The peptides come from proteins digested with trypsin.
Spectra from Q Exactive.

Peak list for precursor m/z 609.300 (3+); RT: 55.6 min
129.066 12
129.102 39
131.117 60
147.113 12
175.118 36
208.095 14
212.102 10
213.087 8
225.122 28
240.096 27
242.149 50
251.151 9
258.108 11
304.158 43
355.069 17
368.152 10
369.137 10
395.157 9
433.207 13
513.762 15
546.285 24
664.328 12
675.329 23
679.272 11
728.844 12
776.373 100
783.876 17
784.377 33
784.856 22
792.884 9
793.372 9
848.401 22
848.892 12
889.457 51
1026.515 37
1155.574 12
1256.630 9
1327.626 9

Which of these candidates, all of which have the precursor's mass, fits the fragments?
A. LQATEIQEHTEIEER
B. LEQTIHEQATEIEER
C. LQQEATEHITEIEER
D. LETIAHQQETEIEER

C
Counting the matched b and y ions gives 8 for A, 6 for B, 15 for C and 6 for D.

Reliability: 99%
Annotation: y6 at 776.373, y7 at 889.457, b2 at 242.149, y2 at 304.158, y8 at 1026.515, y1 at 175.118, b2-NH3 at 225.122, int(QE-H2O) at 240.096, y4 at 546.285, y5 at 675.329, y14-NH3²⁺ at 848.401, y13-H2O²⁺ at 783.876, y8²⁺ at 513.762, y3-H2O²⁺ at 208.095, y3 at 433.207, y9 at 1155.574, y11²⁺ at 664.328, y12²⁺ at 728.844, int(QE) at 258.108, int(TEH) at 368.152, int(HI) at 251.151, y13²⁺ at 792.884, y11 at 1327.626